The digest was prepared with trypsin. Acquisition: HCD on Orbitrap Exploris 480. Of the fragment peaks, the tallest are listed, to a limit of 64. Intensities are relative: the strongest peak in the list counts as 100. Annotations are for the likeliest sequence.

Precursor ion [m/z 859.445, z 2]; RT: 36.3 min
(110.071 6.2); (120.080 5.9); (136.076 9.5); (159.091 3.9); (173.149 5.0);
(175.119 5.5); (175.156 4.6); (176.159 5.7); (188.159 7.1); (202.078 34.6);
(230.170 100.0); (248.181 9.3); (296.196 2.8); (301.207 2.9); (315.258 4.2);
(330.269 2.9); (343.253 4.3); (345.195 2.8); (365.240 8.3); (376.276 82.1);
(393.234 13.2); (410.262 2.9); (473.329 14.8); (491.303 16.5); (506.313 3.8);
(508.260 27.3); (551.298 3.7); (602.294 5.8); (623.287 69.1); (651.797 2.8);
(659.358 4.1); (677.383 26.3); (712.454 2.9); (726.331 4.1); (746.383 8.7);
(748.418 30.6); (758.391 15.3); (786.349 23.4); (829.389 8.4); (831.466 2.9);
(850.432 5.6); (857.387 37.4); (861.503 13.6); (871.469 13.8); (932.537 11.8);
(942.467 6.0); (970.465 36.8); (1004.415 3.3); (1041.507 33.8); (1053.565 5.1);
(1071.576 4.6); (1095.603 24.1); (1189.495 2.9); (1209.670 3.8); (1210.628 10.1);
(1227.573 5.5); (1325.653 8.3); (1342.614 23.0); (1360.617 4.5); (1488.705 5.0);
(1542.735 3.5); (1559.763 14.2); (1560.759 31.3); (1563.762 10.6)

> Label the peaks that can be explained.
136.08 -> imm Y, 159.09 -> imm W, 230.17 -> cleaved tag, 365.24 -> a1, 376.28 -> y1, 393.23 -> b1, 491.30 -> y2, 508.26 -> b2, 623.29 -> b3, 677.38 -> y3, 748.42 -> y4, 786.35 -> b4, 829.39 -> a5, 850.43 -> precursor-18(2+), 857.39 -> b5, 861.50 -> y5, 932.54 -> y6, 970.47 -> b6, 1041.51 -> b7, 1095.60 -> y7, 1210.63 -> y8, 1325.65 -> y9, 1342.61 -> b9

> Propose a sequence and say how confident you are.
[+229.1629]-YDDYALAWDK[+229.1629], 0.99

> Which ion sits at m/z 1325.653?
The ion y9 accounts for m/z 1325.653: the last 9 residues (DDYALAWDK), charge 1+.

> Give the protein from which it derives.
Tail-specific protease (EU348_19075, A0A411DS04, Chryseobacterium indologenes), residues 570 to 579 (shared; other genes: 3).

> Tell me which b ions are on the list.
b1, b2, b3, b4, b5, b6, b7 and b9.

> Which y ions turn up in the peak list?
y1, y2, y3, y4, y5, y6, y7, y8 and y9.